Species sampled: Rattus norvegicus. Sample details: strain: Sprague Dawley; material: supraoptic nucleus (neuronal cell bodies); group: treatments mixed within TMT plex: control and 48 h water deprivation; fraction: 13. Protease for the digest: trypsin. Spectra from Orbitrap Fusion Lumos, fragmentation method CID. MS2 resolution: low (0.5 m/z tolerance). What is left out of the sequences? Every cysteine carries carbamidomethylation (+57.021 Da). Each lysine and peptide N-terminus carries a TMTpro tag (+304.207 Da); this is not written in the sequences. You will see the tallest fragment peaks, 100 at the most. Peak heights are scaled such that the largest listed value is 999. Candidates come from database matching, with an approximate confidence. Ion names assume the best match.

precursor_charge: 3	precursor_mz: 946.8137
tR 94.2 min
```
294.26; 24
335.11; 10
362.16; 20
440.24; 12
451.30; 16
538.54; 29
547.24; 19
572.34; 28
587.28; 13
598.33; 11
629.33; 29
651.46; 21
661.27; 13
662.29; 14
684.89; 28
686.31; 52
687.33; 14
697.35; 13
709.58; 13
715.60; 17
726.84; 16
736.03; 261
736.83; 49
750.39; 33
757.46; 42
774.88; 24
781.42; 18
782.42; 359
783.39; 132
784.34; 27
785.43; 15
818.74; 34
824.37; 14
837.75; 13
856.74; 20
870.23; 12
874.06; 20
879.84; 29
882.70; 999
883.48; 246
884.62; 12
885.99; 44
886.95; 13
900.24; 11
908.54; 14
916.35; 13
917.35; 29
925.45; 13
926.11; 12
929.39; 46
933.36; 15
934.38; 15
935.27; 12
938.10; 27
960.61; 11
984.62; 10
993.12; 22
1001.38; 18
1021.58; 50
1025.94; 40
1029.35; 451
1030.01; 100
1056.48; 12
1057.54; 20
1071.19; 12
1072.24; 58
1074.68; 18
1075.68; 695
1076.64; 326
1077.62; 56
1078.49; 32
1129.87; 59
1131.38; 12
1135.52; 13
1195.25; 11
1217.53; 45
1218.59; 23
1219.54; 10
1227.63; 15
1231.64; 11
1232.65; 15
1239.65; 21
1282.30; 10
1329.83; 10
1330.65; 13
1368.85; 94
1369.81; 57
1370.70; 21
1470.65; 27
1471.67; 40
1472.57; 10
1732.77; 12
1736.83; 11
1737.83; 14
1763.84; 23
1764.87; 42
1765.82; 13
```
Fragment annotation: 572.34 = y6 | 629.33 = y7 +G | 686.31 = y8 +G | 757.46 = y9 +A | 1217.53 = y13 | 1470.65 = y16 +PGV | 736.03 = y16 2+ | 1763.84 = y19 +PPV | 882.70 = y19 2+ | 1029.35 = y22 2+ +PPV | 782.42 = b5 | 1075.68 = b8 +PPV | 1368.85 = b11 +PPV | 684.89 = b11 2+ | 687.33 = y8 M+1 | 783.39 = b5 M+1 | 1076.64 = b8 M+1 | 1218.59 = y13 M+1 | 1369.81 = b11 M+1
First choice: GPPPEPPVPPVPGVSEDEAGGPGGADR
Match probability: 99%
Modifications: only the fixed ones; Theoretical neutral mass: 2837.4156 Da; Precursor error: +1.3 ppm; Explained intensity: 66%; Bonds covered: 8 of 26; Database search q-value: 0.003; Protein match: Adhesion G protein-coupled receptor L1 (Adgrl1, O88917); Protein positions: 1345-1371; Measured neutral mass: 2837.419 Da